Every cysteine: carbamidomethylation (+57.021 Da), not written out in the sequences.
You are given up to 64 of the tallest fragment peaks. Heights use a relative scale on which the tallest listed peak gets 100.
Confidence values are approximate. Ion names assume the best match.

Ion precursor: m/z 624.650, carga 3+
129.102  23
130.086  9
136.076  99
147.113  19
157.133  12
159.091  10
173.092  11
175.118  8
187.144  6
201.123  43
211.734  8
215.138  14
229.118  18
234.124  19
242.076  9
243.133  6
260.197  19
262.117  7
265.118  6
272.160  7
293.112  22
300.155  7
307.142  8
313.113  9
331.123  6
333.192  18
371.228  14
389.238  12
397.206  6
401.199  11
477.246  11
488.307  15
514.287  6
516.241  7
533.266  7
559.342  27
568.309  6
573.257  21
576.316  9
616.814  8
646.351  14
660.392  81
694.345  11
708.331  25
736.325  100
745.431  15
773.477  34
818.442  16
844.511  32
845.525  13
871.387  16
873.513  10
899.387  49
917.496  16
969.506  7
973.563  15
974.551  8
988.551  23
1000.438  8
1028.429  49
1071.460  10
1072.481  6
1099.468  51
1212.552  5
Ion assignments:
129.102	y1-H2O
130.086	y1-NH3
136.076	imm Y
147.113	y1
173.092	internal-TA
187.144	internal-IT-CO
201.123	internal-VE-CO
215.138	internal-IT
229.118	internal-VE
243.133	internal-EL
260.197	y2
265.118	internal-YE-CO
272.160	internal-TAV
293.112	internal-YE
300.155	internal-AVE
371.228	y3-H2O
389.238	y3
488.307	y4
516.241	b4
559.342	y5
573.257	b5
660.392	y6
708.331	a6
736.325	b6
773.477	y7
844.511	y8
871.387	a7
899.387	b7
973.563	y9
1000.438	a8
1028.429	b8
1099.468	b9
1212.552	b10
Assignment: RTEEGYYEAITAVELK
How sure: 99%
Calculated monoisotopic mass: 1870.9313 Da
Matched intensity: 73%
Bond coverage: 12 of 15
Protein: Titin (Ttn, A2ASS6)
Organism: Mus musculus
Observed mass: 1870.928 Da
Residues whose order the peaks leave open: R1-E4

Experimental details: Organism of origin: Mus musculus. Proteins were digested with trypsin. Acquisition details: instrument Q Exactive HF, fragmentation HCD.